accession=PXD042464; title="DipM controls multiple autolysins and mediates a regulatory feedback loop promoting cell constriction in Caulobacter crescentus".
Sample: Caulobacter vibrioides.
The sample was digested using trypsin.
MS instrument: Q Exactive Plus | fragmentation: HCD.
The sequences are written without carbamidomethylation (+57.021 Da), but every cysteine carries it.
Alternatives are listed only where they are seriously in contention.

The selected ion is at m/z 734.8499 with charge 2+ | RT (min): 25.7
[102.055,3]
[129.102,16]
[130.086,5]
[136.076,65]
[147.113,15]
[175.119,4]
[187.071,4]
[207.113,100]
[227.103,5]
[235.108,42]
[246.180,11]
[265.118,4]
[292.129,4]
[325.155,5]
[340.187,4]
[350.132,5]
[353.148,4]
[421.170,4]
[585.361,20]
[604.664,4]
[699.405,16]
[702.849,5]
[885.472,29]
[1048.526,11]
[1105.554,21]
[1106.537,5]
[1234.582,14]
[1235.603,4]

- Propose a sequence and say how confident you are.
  {"AYEGYGENPEIVK": "99%"}

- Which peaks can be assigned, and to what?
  {"207.113": "a2", "136.076": "imm Y", "235.108": "b2", "885.472": "y8", "1105.554": "y10", "585.361": "y5", "129.102": "y1-H2O", "699.405": "y6", "147.113": "y1", "1234.582": "y11", "246.180": "y2", "1048.526": "y9", "350.132": "int(YEG)", "130.086": "y1-NH3", "227.103": "int(PE)", "340.187": "int(PEI)", "187.071": "int(EG)", "421.170": "b4", "102.055": "imm E"}